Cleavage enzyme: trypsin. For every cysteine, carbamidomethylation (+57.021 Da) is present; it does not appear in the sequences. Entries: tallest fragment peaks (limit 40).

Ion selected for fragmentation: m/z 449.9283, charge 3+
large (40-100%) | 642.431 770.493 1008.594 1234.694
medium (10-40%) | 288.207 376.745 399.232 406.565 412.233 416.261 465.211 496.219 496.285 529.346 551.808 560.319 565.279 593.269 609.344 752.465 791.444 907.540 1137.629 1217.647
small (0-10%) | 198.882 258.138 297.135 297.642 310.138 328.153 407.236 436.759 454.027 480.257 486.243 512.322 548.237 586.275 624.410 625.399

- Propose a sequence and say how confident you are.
  LPETHQLLQLR, secure, 99%

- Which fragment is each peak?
  y2 288.21, int. PET-H2O 310.14, int. PET 328.15, y3-NH3 399.23, y10³⁺ 412.23, y3 416.26, int. PETH 465.21, int. THQL 480.26, int. ETHQ 496.22, y8-NH3²⁺ 496.29, y4-NH3 512.32, y4 529.35, y9-H2O²⁺ 560.32, int. PETHQ 593.27, y10-NH3²⁺ 609.34, y5-NH3 625.40, y5 642.43, y6 770.49, y7 907.54, y8 1008.59, y9 1137.63, y10-NH3 1217.65, y10 1234.69